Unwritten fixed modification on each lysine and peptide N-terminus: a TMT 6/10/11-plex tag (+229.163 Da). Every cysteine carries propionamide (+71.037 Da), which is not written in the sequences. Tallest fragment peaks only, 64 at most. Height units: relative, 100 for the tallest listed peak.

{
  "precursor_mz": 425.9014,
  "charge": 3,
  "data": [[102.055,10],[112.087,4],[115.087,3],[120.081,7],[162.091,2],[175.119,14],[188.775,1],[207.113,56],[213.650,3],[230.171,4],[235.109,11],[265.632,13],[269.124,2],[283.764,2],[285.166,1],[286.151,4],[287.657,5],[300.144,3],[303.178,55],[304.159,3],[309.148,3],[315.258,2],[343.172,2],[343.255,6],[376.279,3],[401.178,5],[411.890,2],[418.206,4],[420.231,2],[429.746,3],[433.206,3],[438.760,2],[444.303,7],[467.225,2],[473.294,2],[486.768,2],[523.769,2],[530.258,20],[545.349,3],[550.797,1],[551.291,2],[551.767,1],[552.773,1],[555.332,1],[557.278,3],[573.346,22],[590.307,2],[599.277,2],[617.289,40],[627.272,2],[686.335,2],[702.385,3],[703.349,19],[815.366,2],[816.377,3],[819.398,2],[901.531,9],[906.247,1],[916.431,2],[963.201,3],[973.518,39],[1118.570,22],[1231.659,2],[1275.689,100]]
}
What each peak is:
102.055 Imm-E
112.087 Imm-R-17
175.119 y(1)
230.171 whole tag
285.166 y(2)-18
286.151 y(2)-17
287.657 y(4)(2+)
303.178 y(2)
315.258 a(1)
343.172 y(5)-18(2+)
343.255 b(1)
401.178 y(3)-17
418.206 y(3)
429.746 b(5)(2+)
444.303 b(2)
467.225 y(7)(2+)
545.349 a(3)
551.291 b(7)(2+)
555.332 b(3)-18
557.278 y(4)-17
573.346 b(3)
702.385 b(4)
703.349 y(5)
815.366 y(6)-17
973.518 b(6)
1275.689 p
Call: LTEERDQR - 99%
Molecular formula: C49[13C]4H91N16[15N]O19; Error: +3.3 ppm; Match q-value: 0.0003; Residues the ladder does not order: none

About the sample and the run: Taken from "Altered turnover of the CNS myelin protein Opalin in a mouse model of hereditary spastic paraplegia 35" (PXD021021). Sample origin: Mus musculus. Experimental condition: material: brain myelin; mixed conditions: wild type and FA2H knockout at 6, 13 and 17 months. Cleaved with trypsin. Spectra from LTQ Orbitrap Velos. Note that fragments of known charge are reported as if singly charged.